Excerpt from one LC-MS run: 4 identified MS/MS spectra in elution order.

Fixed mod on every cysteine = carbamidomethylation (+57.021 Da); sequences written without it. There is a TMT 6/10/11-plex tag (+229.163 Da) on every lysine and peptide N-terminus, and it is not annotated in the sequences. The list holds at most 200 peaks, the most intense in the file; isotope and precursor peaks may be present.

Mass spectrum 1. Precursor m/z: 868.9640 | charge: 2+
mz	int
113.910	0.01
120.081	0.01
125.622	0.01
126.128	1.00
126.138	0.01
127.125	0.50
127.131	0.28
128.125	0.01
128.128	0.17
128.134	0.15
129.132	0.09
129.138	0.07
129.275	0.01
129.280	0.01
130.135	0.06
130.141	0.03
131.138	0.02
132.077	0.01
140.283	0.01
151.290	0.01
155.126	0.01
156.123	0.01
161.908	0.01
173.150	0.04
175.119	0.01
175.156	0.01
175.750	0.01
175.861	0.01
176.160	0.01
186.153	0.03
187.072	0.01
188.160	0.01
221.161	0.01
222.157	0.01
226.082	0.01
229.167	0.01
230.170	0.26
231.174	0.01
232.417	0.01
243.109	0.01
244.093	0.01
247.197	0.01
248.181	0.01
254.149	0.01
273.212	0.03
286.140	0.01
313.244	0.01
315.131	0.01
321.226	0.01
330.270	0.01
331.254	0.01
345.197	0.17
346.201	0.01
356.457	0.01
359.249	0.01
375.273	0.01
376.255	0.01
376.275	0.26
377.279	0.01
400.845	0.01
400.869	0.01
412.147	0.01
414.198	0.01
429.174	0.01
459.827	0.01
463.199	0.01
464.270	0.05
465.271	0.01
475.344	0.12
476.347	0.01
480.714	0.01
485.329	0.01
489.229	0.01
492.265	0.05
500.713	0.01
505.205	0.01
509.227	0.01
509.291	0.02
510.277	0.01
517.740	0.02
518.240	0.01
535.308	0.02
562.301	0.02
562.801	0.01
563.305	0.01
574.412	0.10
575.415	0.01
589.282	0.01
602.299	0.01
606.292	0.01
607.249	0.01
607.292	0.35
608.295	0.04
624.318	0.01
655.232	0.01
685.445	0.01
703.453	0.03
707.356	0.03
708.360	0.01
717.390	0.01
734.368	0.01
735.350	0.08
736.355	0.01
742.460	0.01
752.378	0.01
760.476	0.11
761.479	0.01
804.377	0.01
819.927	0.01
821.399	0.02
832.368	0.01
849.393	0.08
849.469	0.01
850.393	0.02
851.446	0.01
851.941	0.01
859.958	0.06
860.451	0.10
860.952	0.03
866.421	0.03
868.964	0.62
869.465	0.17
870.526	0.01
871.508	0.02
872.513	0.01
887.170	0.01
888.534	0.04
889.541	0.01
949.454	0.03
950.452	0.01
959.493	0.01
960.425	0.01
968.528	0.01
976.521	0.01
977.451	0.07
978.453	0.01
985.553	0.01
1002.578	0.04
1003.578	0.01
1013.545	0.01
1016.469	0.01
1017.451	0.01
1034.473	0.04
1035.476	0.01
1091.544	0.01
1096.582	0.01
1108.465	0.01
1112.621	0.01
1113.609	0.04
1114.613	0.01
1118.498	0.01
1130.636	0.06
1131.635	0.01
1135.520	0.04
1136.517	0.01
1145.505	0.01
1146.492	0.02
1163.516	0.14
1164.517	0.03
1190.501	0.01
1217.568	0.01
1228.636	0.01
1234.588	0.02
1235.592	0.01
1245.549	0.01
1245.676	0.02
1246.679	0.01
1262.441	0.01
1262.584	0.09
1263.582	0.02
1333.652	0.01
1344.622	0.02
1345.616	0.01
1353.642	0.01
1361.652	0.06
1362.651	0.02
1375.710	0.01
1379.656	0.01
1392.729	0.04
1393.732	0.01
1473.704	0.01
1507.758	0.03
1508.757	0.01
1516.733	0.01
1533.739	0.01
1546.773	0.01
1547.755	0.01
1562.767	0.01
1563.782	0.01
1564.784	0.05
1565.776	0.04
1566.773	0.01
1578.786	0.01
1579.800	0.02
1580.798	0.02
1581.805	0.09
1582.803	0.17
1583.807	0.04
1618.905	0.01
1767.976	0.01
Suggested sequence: DFDQNQGEVVK
Est. probability: 0.99
Mods: only the fixed ones | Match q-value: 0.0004 | Taxon: Rattus norvegicus | Precursor neutral mass: 1735.913 Da
Fragment annotation: 120.081 = imm F, 126.128 = reporter ion, 127.125 = reporter ion, 127.131 = reporter ion, 128.125 = reporter ion, 128.128 = reporter ion, 128.134 = reporter ion, 129.132 = reporter ion, 129.138 = reporter ion, 130.135 = reporter ion, 130.141 = reporter ion, 131.138 = reporter ion, 187.072 = GE internal, 230.170 = cleaved tag, 231.174 = cleaved tag 13C, 243.109 = QN internal, 244.093 = DQ internal, 286.140 = GEV internal, 315.131 = QGE internal, 345.197 = b1, 346.201 = b1 13C, 359.249 = y1-NH3, 376.275 = y1, 377.279 = y1 13C, 414.198 = QGEV internal, 429.174 = NQGE internal, 464.270 = a2, 465.271 = a2 13C, 475.344 = y2, 476.347 = y2 13C, 492.265 = b2, 505.205 = FDQN internal, 574.412 = y3, 575.415 = y3 13C, 589.282 = b3-H2O, 607.292 = b3, 608.295 = b3 13C, 685.445 = y4-H2O, 703.453 = y4, 707.356 = a4, 708.360 = a4 13C, 735.350 = b4, 736.355 = b4 13C, 742.460 = y5-H2O, 760.476 = y5, 761.479 = y5 13C, 821.399 = a5, 832.368 = b5-NH3, 849.393 = b5, 850.393 = b5 13C, 859.958 = p-H2O++, 860.451 = p-NH3++, 860.952 = p-NH3++ 13C, 868.964 = p++, 869.465 = p++ 13C, 871.508 = y6-NH3, 872.513 = y6-NH3 13C, 888.534 = y6, 889.541 = y6 13C, 949.454 = a6, 950.452 = a6 13C, 960.425 = b6-NH3, 977.451 = b6, 978.453 = b6 13C, 985.553 = y7-NH3, 1002.578 = y7, 1003.578 = y7 13C, 1016.469 = b7-H2O, 1017.451 = b7-NH3, 1034.473 = b7, 1035.476 = b7 13C, 1112.621 = y8-H2O, 1113.609 = y8-NH3, 1114.613 = y8-NH3 13C, 1130.636 = y8, 1131.635 = y8 13C, 1135.520 = a8, 1136.517 = a8 13C, 1145.505 = b8-H2O, 1146.492 = b8-NH3, 1163.516 = b8, 1164.517 = b8 13C, 1228.636 = y9-NH3, 1234.588 = a9, 1235.592 = a9 13C, 1245.549 = b9-NH3, 1262.584 = b9, 1263.582 = b9 13C, 1333.652 = a10, 1344.622 = b10-NH3, 1345.616 = b10-NH3 13C, 1361.652 = b10, 1362.651 = b10 13C, 1375.710 = y10-NH3, 1392.729 = y10, 1393.732 = y10 13C

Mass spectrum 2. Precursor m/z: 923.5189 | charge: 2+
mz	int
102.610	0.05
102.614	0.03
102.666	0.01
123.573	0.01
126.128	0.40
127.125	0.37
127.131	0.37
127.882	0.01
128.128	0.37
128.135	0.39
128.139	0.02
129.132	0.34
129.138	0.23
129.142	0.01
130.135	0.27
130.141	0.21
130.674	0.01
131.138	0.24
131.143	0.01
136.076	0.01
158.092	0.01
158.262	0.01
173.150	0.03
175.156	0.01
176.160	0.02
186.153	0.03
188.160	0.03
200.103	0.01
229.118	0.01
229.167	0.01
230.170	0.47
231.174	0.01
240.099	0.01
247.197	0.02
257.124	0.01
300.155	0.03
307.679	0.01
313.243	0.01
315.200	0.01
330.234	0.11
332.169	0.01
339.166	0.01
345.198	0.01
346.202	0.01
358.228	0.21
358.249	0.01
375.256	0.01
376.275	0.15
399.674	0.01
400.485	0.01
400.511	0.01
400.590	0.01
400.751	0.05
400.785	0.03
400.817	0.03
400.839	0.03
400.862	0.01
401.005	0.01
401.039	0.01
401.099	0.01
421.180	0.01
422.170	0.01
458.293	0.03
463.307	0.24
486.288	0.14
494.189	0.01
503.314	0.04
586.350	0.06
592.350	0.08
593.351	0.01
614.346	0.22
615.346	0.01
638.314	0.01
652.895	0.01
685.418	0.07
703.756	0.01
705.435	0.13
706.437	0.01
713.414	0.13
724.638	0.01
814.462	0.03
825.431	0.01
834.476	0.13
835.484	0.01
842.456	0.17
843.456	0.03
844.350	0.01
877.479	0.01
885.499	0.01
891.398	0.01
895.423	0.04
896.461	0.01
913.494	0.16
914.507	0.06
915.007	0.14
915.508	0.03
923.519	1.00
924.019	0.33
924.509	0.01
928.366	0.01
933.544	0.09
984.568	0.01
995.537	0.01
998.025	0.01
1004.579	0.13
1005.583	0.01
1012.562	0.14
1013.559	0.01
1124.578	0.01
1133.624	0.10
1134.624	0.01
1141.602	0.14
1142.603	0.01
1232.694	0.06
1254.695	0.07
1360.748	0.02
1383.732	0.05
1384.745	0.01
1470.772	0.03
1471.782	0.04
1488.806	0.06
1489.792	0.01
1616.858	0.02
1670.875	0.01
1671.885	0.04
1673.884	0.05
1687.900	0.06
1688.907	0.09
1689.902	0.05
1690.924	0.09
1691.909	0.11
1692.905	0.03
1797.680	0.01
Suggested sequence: QQQVEAVELESK
Est. probability: 0.99
Mods: only the fixed ones | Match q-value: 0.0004 | Taxon: Rattus norvegicus | Precursor neutral mass: 1845.023 Da
Fragment annotation: 126.128 = reporter ion, 127.125 = reporter ion, 127.131 = reporter ion, 128.128 = reporter ion, 128.135 = reporter ion, 128.139 = reporter ion, 129.132 = reporter ion, 129.138 = reporter ion, 129.142 = reporter ion, 130.135 = reporter ion, 130.141 = reporter ion, 131.138 = reporter ion, 131.143 = reporter ion, 229.118 = VE internal, 230.170 = cleaved tag, 231.174 = cleaved tag 13C, 257.124 = QQ internal, 300.155 = VEA internal, 330.234 = a1, 358.228 = b1, 376.275 = y1, 458.293 = a2, 463.307 = y2, 486.288 = b2, 586.350 = a3, 592.350 = y3, 593.351 = y3 13C, 614.346 = b3, 615.346 = b3 13C, 685.418 = a4, 705.435 = y4, 706.437 = y4 13C, 713.414 = b4, 814.462 = a5, 825.431 = b5-NH3, 834.476 = y5, 835.484 = y5 13C, 842.456 = b5, 843.456 = b5 13C, 885.499 = a6, 896.461 = b6-NH3, 913.494 = b6, 915.007 = p-NH3++, 915.508 = p-NH3++ 13C, 923.519 = p++, 924.019 = p++ 13C, 933.544 = y6, 984.568 = a7, 995.537 = b7-NH3, 1004.579 = y7, 1005.583 = y7 13C, 1012.562 = b7, 1013.559 = b7 13C, 1124.578 = b8-NH3, 1133.624 = y8, 1134.624 = y8 13C, 1141.602 = b8, 1142.603 = b8 13C, 1232.694 = y9, 1254.695 = b9, 1360.748 = y10, 1383.732 = b10, 1384.745 = b10 13C, 1470.772 = b11, 1471.782 = y11-NH3, 1488.806 = y11

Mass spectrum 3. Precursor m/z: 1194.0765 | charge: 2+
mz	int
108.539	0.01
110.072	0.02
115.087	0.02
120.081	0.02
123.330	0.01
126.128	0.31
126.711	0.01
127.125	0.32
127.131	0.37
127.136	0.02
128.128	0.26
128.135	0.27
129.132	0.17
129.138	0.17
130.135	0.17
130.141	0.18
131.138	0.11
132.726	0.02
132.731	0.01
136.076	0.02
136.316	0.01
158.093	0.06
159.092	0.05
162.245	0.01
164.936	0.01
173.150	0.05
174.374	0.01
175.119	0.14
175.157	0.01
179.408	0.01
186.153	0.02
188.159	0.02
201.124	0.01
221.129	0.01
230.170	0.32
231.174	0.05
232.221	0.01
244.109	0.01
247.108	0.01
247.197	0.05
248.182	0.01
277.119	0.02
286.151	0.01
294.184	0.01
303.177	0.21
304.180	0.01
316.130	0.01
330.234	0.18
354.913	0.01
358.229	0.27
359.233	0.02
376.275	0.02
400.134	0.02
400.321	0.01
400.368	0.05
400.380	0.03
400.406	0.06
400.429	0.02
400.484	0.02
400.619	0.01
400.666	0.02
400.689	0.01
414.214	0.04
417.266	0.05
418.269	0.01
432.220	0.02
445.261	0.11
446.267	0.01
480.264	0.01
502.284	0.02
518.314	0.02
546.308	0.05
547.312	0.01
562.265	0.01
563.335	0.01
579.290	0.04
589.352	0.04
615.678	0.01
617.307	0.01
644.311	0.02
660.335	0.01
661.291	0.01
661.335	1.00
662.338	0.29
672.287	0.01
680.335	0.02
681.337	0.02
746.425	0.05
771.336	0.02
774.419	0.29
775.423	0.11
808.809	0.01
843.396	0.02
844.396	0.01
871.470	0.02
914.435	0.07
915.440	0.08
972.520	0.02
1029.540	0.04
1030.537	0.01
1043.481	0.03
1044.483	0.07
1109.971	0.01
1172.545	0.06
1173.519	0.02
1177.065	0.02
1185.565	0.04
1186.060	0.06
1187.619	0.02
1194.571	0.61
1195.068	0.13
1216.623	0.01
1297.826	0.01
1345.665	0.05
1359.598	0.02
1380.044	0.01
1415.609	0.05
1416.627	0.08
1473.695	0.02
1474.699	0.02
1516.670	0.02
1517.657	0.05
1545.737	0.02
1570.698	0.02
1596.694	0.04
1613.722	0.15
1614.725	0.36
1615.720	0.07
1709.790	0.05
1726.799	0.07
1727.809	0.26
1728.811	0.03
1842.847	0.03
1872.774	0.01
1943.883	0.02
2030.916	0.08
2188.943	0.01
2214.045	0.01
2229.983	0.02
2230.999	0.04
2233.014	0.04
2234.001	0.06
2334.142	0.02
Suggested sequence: QSTDLPTGWEEAYTFEGAR
Est. probability: 0.99
Mods: only the fixed ones | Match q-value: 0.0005 | Taxon: Rattus norvegicus | Precursor neutral mass: 2386.138 Da
Fragment annotation: 120.081 = imm F, 126.128 = reporter ion, 127.125 = reporter ion, 127.131 = reporter ion, 127.136 = reporter ion, 128.128 = reporter ion, 128.135 = reporter ion, 129.132 = reporter ion, 129.138 = reporter ion, 130.135 = reporter ion, 130.141 = reporter ion, 131.138 = reporter ion, 136.076 = imm Y, 158.093 = y1-NH3, 159.092 = imm W, 175.119 = y1, 230.170 = cleaved tag, 231.174 = cleaved tag 13C, 244.109 = GW internal, 277.119 = FE internal, 286.151 = y3-NH3, 303.177 = y3, 304.180 = y3 13C, 316.130 = WE internal, 330.234 = a1, 358.229 = b1, 359.233 = b1 13C, 414.214 = y4-H2O, 417.266 = a2, 418.269 = a2 13C, 432.220 = y4, 445.261 = b2, 446.267 = b2 13C, 518.314 = a3, 546.308 = b3, 547.312 = b3 13C, 562.265 = y5-NH3, 579.290 = y5, 644.311 = b4-NH3, 661.335 = b4, 662.338 = b4 13C, 680.335 = y6, 681.337 = y6 13C, 746.425 = a5, 774.419 = b5, 775.423 = b5 13C, 843.396 = y7, 844.396 = y7 13C, 871.470 = b6, 914.435 = y8, 972.520 = b7, 1029.540 = b8, 1030.537 = b8 13C, 1043.481 = y9, 1185.565 = p-NH3++, 1186.060 = p-NH3++ 13C, 1473.695 = b11, 1474.699 = b11 13C, 1516.670 = y13, 1596.694 = y14-NH3, 1613.722 = y14, 1709.790 = y15-NH3, 1726.799 = y15

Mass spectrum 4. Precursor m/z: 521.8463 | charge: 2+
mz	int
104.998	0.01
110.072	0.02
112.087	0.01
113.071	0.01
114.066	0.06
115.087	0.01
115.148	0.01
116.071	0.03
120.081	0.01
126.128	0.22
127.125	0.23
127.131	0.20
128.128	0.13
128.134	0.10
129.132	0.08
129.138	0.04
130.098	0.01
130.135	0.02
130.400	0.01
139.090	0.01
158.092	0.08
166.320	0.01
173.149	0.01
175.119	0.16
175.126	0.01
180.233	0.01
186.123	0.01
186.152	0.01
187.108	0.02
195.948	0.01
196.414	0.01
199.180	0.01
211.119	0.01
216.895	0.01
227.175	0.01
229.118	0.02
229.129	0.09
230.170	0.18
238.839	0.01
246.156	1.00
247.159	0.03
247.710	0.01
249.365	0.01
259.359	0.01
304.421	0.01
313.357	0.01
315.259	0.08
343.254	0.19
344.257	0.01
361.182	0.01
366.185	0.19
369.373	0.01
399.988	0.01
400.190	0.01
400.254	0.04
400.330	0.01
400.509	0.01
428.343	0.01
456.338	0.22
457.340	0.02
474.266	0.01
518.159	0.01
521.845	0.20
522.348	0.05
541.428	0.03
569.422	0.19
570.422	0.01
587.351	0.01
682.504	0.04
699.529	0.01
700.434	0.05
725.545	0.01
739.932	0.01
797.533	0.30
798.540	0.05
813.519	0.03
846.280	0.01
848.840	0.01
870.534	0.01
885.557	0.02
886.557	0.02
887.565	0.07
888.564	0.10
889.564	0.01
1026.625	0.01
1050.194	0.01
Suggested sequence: LLILDAR
Est. probability: 0.99
Mods: only the fixed ones | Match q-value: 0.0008 | Precursor neutral mass: 1041.678 Da
Fragment annotation: 112.087 = imm R-NH3, 126.128 = reporter ion, 127.125 = reporter ion, 127.131 = reporter ion, 128.128 = reporter ion, 128.134 = reporter ion, 129.132 = reporter ion, 129.138 = reporter ion, 130.135 = reporter ion, 158.092 = y1-NH3, 175.119 = y1, 199.180 = LI-CO internal, 227.175 = LI internal, 229.118 = LD internal, 229.129 = y2-NH3, 230.170 = cleaved tag, 246.156 = y2, 247.159 = y2 13C, 315.259 = a1, 343.254 = b1, 344.257 = b1 13C, 361.182 = y3, 428.343 = a2, 456.338 = b2, 457.340 = b2 13C, 474.266 = y4, 521.845 = p++, 522.348 = p++ 13C, 541.428 = a3, 569.422 = b3, 570.422 = b3 13C, 587.351 = y5, 682.504 = b4, 700.434 = y6, 797.533 = b5, 798.540 = b5 13C

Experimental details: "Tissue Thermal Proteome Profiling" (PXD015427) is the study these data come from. The origin of the sample is Rattus norvegicus. Heated tissue or blood lysates processed with modified SP3, trypsin digestion, TMT10 labelling; shotgun LC-MS/MS on Q Exactive and Orbitrap Fusion Lumos. Proteolysis: trypsin. Fragmentation mode: HCD.